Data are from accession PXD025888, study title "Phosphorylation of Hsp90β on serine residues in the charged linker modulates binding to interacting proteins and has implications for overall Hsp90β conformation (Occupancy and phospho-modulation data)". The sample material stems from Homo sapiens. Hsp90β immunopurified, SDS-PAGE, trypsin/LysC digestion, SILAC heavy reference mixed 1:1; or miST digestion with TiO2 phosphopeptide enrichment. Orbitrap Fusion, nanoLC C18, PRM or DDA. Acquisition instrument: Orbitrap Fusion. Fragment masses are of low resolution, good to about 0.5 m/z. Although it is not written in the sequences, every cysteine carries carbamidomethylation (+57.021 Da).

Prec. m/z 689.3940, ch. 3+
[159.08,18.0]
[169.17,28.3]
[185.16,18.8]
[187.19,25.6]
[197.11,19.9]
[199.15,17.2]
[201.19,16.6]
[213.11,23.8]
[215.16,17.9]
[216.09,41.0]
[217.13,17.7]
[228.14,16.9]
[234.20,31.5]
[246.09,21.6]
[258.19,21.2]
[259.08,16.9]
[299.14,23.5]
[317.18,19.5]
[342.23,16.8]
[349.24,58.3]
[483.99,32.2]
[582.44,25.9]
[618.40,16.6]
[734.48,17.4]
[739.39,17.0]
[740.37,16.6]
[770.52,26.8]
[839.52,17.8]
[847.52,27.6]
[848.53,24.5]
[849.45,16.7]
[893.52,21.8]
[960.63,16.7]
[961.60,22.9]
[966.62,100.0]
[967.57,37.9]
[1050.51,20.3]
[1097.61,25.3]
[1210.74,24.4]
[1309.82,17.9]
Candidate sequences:
  SQTVQNVVLMPVSTPK[+8.0142]PPK[+8.0142] - confident
Molecular formula: C79[13C]12H156N20[15N]4O27S; Error: +1.2 ppm; Explained intensity: 55%; Cleavages seen: 10 of 18; Protein match: Glucocorticoid modulatory element-binding protein 1 (GMEB1, Q9Y692); Taxon: Homo sapiens; Measured neutral mass: 2065.160 Da; Order not shown by the fragments: S1-Q2, V4-V7, P11-V12, P15-K16, P17-K19
Peaks accounted for: 159.08 (b3++); 199.15 (b2-NH3+); 216.09 (b2+); 234.20 (y2-H2O+); 299.14 (b3-H2O+); 317.18 (b3+); 342.23 (y6++); 349.24 (y3+); 483.99 (y9++); 582.44 (y5+); 739.39 (b7-H2O+); 770.52 (y7+); 839.52 (b8-NH3+); 966.62 (y9+); 967.57 (y9+ isotope); 1097.61 (y10+); 1210.74 (y11+); 1309.82 (y12+)